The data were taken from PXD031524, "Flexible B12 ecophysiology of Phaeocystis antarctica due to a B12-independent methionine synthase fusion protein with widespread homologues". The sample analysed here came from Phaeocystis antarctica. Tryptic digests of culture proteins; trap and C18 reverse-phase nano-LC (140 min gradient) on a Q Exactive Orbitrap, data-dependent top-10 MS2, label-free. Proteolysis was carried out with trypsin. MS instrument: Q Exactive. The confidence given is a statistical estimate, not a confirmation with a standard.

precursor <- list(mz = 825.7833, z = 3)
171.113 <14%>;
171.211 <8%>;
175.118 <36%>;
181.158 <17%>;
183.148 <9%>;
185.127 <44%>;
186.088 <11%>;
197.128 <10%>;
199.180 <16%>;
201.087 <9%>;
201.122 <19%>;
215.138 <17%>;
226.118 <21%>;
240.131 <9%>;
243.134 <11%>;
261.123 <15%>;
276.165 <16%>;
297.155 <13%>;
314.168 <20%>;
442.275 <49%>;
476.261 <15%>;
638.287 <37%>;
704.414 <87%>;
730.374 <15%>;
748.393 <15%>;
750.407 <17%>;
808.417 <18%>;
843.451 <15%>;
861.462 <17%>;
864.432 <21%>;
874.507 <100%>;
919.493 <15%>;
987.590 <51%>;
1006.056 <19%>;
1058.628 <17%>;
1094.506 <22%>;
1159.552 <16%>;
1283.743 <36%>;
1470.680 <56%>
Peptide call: IAELGYTLPSM(ox)PQALGLYVPAVR
How sure: firm
PTMs: oxidation on M11; Chemical formula: C114H183N27O32S; Mass error: +1.5 ppm; Intensity explained: 64%; Cleavages seen: 11 of 22; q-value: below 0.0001; Neutral mass: 2474.328 Da
Identified fragments:
  171.113 internal LG
  175.118 y1
  185.127 b2
  197.128 internal VP
  201.087 internal AE
  215.138 internal TL
  226.118 internal PQ
  243.134 internal EL
  297.155 internal PQA
  314.168 b3
  442.275 y4
  704.414 y6
  730.374 b7-H2O
  748.393 b7
  750.407 y14-H2O(2+)
  843.451 b8-H2O
  861.462 b8
  874.507 y8
  987.590 y9
  1058.628 y10
  1283.743 y12